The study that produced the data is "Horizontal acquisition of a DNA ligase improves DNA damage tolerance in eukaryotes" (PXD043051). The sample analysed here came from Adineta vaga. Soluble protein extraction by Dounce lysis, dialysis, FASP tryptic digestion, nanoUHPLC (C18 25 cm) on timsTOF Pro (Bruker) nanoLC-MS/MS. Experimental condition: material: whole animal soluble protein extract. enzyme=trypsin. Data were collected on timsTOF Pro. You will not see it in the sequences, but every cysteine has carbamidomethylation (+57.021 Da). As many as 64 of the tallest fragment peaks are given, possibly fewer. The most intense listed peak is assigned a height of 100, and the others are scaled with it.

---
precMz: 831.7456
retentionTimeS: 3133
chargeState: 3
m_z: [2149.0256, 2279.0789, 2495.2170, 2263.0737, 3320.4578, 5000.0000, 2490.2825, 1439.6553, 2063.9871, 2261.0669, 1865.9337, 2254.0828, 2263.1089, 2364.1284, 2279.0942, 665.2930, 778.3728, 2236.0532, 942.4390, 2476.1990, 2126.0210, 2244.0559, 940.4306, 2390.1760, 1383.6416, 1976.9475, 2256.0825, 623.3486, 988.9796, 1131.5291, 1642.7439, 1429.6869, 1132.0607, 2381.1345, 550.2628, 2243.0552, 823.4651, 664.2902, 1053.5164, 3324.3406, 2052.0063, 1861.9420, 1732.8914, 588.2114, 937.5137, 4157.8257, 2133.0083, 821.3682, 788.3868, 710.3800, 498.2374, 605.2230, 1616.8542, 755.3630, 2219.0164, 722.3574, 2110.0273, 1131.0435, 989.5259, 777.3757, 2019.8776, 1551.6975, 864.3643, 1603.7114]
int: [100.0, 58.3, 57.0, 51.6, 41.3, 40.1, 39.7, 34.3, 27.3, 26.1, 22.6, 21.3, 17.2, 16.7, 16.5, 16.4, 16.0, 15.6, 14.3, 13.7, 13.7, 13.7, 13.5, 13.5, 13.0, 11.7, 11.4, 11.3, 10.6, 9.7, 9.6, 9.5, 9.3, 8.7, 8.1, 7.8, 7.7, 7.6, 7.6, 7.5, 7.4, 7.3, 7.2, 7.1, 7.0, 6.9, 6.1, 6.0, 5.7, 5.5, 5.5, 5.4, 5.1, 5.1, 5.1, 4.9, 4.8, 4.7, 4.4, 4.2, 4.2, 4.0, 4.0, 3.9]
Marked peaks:
* 623.3486 = y5
* 710.3800 = y6
* 823.4651 = y7
* 937.5137 = y8
* 1732.8914 = y15
* 1861.9420 = y16
* 1976.9475 = y17
* 988.9796 = y17^2
* 2063.9871 = y18
* 2279.0789 = y20
* 2133.0083 = y19-18
* 2261.0669 = y20-18
* 1131.0435 = y20-18^2
* 1131.5291 = y20-17^2
Possible peptides:
1. TLQSSDEDTTDHLLNLSPHEIK, high
Mods: none
Formula: C105H169N29O41
Calculated monoisotopic mass: 2492.2031 Da
Intensity explained: 20%
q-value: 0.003
Residues the ladder does not order: T1-L2, Q3-S4, D8-L14, P18-K22
Probably mixed in: VKNPWPNVDAHSGVLLQHYGMK/3 at m/z 830.77, with y4 498.2374, y8 989.5259, y17 1865.9337, y18 2052.0063, y20 2263.1089